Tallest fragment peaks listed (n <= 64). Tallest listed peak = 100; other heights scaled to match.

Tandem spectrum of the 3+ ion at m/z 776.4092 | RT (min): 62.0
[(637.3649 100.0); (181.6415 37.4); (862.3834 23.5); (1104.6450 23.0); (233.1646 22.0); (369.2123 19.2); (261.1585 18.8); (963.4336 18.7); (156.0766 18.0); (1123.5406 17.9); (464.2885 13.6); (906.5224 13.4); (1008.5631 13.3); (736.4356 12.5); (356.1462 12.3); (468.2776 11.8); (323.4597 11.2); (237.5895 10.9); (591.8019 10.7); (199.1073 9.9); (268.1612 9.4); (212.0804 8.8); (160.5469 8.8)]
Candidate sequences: {"IFPEEYTLETPTGLVPVATLH": "90%"}
Mods: none; Chemical formula: C109H167N23O33; Calculated monoisotopic mass: 2326.2097 Da; Error: -1.7 ppm; Explained intensity: 56%; Species: Saccharomyces cerevisiae; Neutral mass: 2326.206 Da; Cleavage: one end was not made by the enzyme; Order taken from the database: I1-F2, P3-T10, P11-L14, P16-L20
Ion assignments:
[(637.3649 100.0) y6; (181.6415 37.4) ?; (862.3834 23.5) ?; (1104.6450 23.0) y11; (233.1646 22.0) a2; (369.2123 19.2) int(PTGL); (261.1585 18.8) b2; (963.4336 18.7) ?; (156.0766 18.0) y1; (1123.5406 17.9) ?; (464.2885 13.6) ?; (906.5224 13.4) ?; (1008.5631 13.3) ?; (736.4356 12.5) y7; (356.1462 12.3) int(PEE); (468.2776 11.8) int(PTGLV); (323.4597 11.2) ?; (237.5895 10.9) ?; (591.8019 10.7) ?; (199.1073 9.9) int(TP); (268.1612 9.4) ?; (212.0804 8.8) ?; (160.5469 8.8) ?]

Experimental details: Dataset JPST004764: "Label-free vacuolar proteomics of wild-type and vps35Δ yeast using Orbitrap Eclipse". The sample material stems from Saccharomyces cerevisiae. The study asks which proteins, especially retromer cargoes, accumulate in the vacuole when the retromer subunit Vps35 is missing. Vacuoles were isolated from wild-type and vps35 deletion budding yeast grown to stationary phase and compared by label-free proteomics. Sample conditions: strain: BY4741; material: isolated vacuoles; genotype: wild type; time: stationary phase. The digestion used trypsin. Data were collected with HCD fragmentation on Orbitrap Eclipse.